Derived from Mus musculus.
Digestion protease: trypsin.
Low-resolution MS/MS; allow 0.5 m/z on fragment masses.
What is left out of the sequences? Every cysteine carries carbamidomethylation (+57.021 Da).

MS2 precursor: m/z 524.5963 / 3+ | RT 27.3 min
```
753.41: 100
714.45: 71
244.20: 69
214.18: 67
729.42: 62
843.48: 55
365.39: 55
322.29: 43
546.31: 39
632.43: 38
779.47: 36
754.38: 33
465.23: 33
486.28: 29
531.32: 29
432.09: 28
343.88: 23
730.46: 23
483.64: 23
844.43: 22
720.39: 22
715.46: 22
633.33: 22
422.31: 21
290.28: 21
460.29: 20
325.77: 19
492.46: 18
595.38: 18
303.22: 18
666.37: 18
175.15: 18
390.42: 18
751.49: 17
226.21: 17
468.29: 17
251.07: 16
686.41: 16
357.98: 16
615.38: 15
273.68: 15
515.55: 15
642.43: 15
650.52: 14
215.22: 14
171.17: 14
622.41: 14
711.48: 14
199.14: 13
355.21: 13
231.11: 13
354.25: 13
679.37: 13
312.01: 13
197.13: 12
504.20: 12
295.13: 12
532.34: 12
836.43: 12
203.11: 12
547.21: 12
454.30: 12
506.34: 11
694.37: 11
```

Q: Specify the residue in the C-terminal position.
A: Lysine (K)

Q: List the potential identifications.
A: M(ox)LREPAEPTASEPK, probability 99%

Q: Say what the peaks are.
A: 714.45 (b6) | 244.20 (y2) | 729.42 (y7) | 843.48 (b7) | 365.39 (y7²⁺) | 322.29 (b5²⁺) | 546.31 (b4) | 632.43 (y6) | 465.23 (y9²⁺) | 531.32 (y5) | 730.46 (y7+i) | 844.43 (b7+i) | 715.46 (b6+i) | 422.31 (b7²⁺) | 460.29 (y4) | 226.21 (y2-H2O) | 686.41 (a6) | 615.38 (y6-NH3 or a5) | 273.68 (b4²⁺) | 355.21 (y3-H2O) | 532.34 (y5+i) | 547.21 (b4+i)

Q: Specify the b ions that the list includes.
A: b4, b5, b6 and b7.

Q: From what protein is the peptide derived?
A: PDZ and LIM domain protein 4 (Pdlim4, P70271), residues 193 to 206.